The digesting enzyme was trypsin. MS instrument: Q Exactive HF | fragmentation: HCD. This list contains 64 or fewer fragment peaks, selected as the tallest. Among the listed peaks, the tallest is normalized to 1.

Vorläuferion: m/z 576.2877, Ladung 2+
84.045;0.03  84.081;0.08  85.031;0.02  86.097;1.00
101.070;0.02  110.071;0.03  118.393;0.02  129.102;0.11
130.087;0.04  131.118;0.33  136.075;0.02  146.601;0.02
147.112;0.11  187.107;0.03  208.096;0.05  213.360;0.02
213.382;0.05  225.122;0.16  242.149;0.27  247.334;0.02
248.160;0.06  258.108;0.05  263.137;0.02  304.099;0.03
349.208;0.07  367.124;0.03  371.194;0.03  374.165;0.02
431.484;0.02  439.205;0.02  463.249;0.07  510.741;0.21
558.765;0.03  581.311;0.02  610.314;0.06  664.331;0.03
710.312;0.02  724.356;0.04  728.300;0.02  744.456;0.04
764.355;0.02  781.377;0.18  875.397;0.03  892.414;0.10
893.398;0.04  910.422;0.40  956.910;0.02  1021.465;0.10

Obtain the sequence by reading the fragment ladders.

Precursor neutral mass is 1150.561 Da (m/z 576.2877, charge state 2+).

y ladder (C-terminus first), start = water + proton (19.018):
y1 147.112: +128.094 = K
y2 248.160: +101.048 = T
y3 349.208: +101.048 = T
y4 463.249: +114.041 = N
y5 610.314: +147.065 = F
y6 724.356: +114.042 = N
y7 781.377: +57.021 = G
y8 910.422: +129.045 = E
How far from the last y ion to MH+? 241.15 = a gap that may be L/I + Q (this step gives no order)

b series, read from the N-terminus, starting from a proton (1.007):
b2 242.149: +241.142 = a gap that may be L/I + Q (this step gives no order)
b3 371.194: +129.045 = E

From these steps alone: (241.142 Da)EGNFNTTK.

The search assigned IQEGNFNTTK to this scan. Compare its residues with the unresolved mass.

The gap of 241.142 is IQ, calculated 241.143.
Peptide mass: 1150.562 Da (calculated).

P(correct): 99%
Labelled peaks:
147.11 → y1+
248.16 → y2+
349.21 → y3+
463.25 → y4+
610.31 → y5+
724.36 → y6+
781.38 → y7+
910.42 → y8+
242.15 → b2+
371.19 → b3+
129.10 → y1-H2O+
130.09 → y1-NH3+
764.36 → y7-NH3+
892.41 → y8-H2O+
893.40 → y8-NH3+
1021.47 → y9-NH3+
510.74 → y9-H2O++
225.12 → b2-NH3+
258.11 → internal-QE
84.05 → immonium E-H2O
84.08 → immonium K-NH3
86.10 → immonium L/I
101.07 → immonium Q